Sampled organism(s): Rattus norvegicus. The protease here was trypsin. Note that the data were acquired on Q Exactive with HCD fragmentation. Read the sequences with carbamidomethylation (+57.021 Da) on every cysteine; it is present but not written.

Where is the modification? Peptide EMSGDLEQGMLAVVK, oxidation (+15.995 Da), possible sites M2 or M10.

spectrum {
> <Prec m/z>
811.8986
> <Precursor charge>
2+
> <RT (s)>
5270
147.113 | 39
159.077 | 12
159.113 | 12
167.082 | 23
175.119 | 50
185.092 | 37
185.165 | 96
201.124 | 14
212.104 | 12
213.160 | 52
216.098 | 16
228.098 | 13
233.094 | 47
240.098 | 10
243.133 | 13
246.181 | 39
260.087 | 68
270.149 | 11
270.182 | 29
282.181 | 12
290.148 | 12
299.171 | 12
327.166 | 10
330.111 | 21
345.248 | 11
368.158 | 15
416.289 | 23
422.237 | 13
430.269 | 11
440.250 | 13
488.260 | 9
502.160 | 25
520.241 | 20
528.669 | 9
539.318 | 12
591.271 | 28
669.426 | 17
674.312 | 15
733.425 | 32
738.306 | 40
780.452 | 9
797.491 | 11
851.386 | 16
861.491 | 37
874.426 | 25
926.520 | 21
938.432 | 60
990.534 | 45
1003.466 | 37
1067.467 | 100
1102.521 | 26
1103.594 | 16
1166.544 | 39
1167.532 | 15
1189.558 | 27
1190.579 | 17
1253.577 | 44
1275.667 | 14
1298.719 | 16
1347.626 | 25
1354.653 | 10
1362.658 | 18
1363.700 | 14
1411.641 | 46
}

The modified site is M10, giving EMSGDLEQGM(+15.99)LAVVK. Looking at y7 at 733.425, y8 at 861.491 and y9 at 990.534, the match is with M10, not with M2.

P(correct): 0.90
Assigned peaks:
147.11: y1
233.09: a2
246.18: y2
260.09: internal SGD
270.18: internal AVV
330.11: b3-H2O
345.25: y3
416.29: y4
502.16: b5-H2O
669.43: y7-CH4SO
733.43: y7
797.49: y8-CH4SO
861.49: y8
990.53: y9
1103.59: y10
1275.67: y12